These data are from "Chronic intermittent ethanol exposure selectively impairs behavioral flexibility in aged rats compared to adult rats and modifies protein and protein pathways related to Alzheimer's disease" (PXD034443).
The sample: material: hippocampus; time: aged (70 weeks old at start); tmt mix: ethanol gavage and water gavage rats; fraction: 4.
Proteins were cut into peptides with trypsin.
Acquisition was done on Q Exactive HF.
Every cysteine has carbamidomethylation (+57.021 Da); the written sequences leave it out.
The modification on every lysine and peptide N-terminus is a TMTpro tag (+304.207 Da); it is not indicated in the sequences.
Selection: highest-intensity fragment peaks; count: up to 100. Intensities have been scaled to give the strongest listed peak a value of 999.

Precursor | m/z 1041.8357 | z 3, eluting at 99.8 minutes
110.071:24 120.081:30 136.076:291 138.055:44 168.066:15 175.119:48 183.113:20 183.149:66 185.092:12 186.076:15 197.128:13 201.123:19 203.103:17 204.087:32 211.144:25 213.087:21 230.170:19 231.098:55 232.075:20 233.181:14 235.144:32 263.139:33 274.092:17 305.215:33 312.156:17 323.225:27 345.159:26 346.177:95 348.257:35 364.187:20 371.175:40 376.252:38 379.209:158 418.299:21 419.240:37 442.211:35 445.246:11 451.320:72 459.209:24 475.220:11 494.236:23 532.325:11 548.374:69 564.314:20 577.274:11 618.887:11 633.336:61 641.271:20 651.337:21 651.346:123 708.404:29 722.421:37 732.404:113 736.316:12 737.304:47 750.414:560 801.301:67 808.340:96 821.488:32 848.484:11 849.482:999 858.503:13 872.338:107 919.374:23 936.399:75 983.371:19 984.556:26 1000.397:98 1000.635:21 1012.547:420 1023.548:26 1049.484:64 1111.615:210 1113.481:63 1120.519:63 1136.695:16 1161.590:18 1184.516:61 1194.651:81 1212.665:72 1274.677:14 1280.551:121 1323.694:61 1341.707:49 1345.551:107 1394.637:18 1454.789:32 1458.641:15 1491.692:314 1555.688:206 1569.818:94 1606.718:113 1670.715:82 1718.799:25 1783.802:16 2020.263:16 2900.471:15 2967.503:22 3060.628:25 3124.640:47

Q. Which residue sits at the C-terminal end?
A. R = arginine.

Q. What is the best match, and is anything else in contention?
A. {"AMGSVVYVTEIDPICALQACM(+15.99)DGFR": "99%"}

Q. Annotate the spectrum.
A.
y1	175.12
y3	379.21
y4	494.24
y5	641.27
y6	801.30
y7	872.34
y8	1000.40
y9	1113.48
y10	1184.52
b1	376.25
b3	564.31
b4	651.35
b5	750.41
b6	849.48
b7	1012.55
b8	1111.62
b9	1212.67
b10	1341.71
b11	1454.79
b12	1569.82
y5-CH4SO	577.27
y6-CH4SO	737.30
y7-CH4SO	808.34
y8-CH4SO	936.40
y8-NH3	983.37
y9-CH4SO	1049.48
y10-CH4SO	1120.52
y11-CH4SO	1280.55
y15-CH4SO	1718.80
b4-H2O	633.34
b5-H2O	732.40
b9-H2O	1194.65
b10-H2O	1323.69
a1	348.26
a5	722.42
a6	821.49
a7	984.56
int VT-H2O	183.11
int PI-CO	183.15
int DP-CO	185.09
int VT	201.12
int TE-CO	203.10
int PI	211.14
int DP	213.09
int TE	231.10
int CA	232.08
int VY-CO	235.14
int VY	263.14
int ICA	345.16
int YVT-H2O	346.18
int YVT	364.19
int PIC	371.18
int PICA	442.21
int TEID	459.21
imm. F	120.08
imm. Y	136.08
whole tag	305.22

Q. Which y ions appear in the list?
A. y1, y3, y4, y5, y6, y7, y8, y9 and y10.